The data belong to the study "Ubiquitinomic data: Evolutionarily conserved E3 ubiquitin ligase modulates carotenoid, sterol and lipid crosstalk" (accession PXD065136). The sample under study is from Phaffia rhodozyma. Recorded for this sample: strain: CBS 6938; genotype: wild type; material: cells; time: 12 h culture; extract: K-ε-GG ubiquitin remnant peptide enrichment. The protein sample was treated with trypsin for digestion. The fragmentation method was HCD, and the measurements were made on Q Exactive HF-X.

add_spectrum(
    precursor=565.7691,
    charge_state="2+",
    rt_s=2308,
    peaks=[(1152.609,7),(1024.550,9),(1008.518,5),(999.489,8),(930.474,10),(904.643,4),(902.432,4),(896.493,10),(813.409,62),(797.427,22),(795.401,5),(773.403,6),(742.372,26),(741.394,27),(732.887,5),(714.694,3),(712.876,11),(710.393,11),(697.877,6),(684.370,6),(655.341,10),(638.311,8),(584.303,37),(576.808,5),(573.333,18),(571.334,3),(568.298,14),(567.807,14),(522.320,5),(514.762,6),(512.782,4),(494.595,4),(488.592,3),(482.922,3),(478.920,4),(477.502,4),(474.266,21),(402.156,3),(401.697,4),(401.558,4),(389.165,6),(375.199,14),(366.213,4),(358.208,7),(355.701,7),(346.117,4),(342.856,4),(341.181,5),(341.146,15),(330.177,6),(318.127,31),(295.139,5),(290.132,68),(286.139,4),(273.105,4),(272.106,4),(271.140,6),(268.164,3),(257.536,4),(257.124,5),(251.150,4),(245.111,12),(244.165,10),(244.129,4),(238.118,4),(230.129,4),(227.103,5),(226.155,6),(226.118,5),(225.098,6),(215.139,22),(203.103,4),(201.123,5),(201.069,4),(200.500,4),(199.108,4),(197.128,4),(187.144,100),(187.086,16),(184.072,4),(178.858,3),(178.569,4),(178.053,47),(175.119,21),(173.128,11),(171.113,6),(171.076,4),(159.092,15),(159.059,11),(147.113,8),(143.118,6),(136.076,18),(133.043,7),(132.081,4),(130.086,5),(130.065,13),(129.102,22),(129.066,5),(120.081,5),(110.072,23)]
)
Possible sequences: {"MWASAPENPK": "99%"}
PTMs: none; Formula: C50H75N13O15S; Theoretical neutral mass: 1129.5226 Da; Precursor error: +0.9 ppm; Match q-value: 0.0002; From protein: YABBY protein (A0A0F7SMR8); Residues: 58-67; Measured neutral mass: 1129.524 Da; Stretches of unproven order: P6-E7
Peak assignments:
129.102  y1-H2O
130.086  y1-NH3
147.113  y1
159.092  imm(W)
226.155  y2-H2O
244.165  y2
290.132  a2
318.127  b2
341.146  PEN internal
341.181  y3-NH3
358.208  y3
389.165  b3
584.303  y5
638.311  y6-NH3
655.341  y6
742.372  y7
795.401  y8-H2O
813.409  y8
999.489  y9